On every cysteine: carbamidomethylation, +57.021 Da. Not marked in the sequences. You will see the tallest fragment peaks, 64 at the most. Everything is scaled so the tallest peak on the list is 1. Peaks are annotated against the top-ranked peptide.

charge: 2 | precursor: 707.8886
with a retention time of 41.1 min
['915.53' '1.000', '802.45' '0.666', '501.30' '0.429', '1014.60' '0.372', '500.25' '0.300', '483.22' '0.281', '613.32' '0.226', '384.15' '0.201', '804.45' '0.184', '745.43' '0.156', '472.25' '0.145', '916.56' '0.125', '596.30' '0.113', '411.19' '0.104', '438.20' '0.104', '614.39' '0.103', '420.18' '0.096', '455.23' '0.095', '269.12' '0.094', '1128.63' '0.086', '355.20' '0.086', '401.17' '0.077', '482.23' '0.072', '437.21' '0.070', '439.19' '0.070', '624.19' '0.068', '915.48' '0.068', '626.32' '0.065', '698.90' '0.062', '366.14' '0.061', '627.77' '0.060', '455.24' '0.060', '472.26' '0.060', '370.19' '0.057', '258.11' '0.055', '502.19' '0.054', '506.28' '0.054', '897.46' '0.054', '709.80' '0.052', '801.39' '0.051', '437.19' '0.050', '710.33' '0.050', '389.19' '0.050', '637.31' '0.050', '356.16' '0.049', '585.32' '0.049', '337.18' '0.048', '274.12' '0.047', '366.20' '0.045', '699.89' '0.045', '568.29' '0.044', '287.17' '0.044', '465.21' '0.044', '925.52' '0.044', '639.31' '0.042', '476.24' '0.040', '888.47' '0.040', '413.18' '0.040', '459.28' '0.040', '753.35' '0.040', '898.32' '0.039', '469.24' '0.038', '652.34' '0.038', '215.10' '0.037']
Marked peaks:
501.30: y5
614.39: y6
745.43: y7
802.45: y8
915.53: y9
1014.60: y10
1128.63: y11
401.17: b5
500.25: b6
613.32: b7
801.39: b9
287.17: y3-H2O
269.12: b4-H2O
384.15: b5-NH3
482.23: b6-H2O
483.22: b6-NH3
596.30: b7-NH3
652.34: b8-H2O
897.46: b10-NH3
472.25: a6
698.90: prec-H2O(2+)
Candidates:
  GGTANVIGMIPVGTK - 0.99
Mods: none
Molecular formula: C61H107N17O19S
Monoisotopic mass: 1413.7650 Da
Matched intensity: 64%
From protein: NAD/mycothiol-dependent formaldehyde dehydrogenase (CCNA_03124, A0A0H3CBH0)
Organism: Caulobacter vibrioides
Stretches of unproven order: G1-A4, P11-K15

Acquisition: The biological material was derived from Caulobacter vibrioides NA1000. Experimental condition: strain: NA1000; medium: PYE. The digest was prepared with trypsin. Measurements were performed with timsTOF Pro as the instrument.